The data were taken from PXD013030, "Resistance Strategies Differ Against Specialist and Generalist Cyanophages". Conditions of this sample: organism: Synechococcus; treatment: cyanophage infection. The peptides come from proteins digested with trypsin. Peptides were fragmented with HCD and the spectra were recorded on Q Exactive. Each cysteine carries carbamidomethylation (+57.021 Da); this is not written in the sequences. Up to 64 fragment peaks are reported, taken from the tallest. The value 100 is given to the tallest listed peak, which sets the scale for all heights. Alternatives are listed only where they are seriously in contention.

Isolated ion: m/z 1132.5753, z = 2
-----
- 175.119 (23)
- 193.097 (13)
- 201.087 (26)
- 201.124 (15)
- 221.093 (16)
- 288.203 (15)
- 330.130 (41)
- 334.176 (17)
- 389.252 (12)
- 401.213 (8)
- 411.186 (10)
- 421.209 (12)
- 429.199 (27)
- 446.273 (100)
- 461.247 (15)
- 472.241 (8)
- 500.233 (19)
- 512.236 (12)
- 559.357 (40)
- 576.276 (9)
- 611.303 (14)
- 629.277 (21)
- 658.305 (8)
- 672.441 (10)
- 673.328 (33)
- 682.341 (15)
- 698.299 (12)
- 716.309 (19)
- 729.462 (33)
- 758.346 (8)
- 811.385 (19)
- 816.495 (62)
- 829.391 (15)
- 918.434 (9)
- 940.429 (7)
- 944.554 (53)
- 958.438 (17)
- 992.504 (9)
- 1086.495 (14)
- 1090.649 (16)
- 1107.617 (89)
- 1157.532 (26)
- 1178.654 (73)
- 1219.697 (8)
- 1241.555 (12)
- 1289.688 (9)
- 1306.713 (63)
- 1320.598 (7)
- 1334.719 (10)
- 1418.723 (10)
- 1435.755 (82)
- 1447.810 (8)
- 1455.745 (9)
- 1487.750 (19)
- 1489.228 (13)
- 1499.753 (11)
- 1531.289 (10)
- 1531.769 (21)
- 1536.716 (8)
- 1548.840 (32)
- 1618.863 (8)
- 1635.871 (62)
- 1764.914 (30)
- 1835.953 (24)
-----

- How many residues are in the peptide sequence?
  Length: 21 residues.

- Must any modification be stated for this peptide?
  Modifications to report: none.

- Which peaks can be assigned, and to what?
  y1 at 175.12, b2 at 201.09, int. SL at 201.12, y2 at 288.20, b3 at 330.13, y3 at 389.25, b4-H2O at 411.19, b4 at 429.20, y4 at 446.27, a5 at 472.24, b5 at 500.23, y5 at 559.36, b6 at 629.28, y6 at 672.44, b7-H2O at 698.30, b7 at 716.31, y7 at 729.46, b8-H2O at 811.39, y8 at 816.50, b8 at 829.39, b9-H2O at 940.43, y9 at 944.55, b9 at 958.44, b10 at 1086.50, y10 at 1107.62, b11 at 1157.53, y11 at 1178.65, y12-NH3 at 1289.69, y12 at 1306.71, b12 at 1320.60, y13-NH3 at 1418.72, y13 at 1435.76, y14 at 1548.84, y15 at 1635.87, y16 at 1764.91, y17 at 1835.95

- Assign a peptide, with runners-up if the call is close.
  AEEVAESLEQAYQSGLIGTIR, 99%

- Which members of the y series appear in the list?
  y1, y2, y3, y4, y5, y6, y7, y8, y9, y10, y11, y12, y13, y14, y15, y16 and y17.

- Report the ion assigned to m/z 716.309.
  At m/z 716.309: b7, corresponding to the first 7 residues (AEEVAES), charge 1+.

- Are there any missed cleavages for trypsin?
  No missed cleavages.

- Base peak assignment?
  The identity of the m/z 446.273 peak is y4: the last 4 residues (GTIR), charge 1+.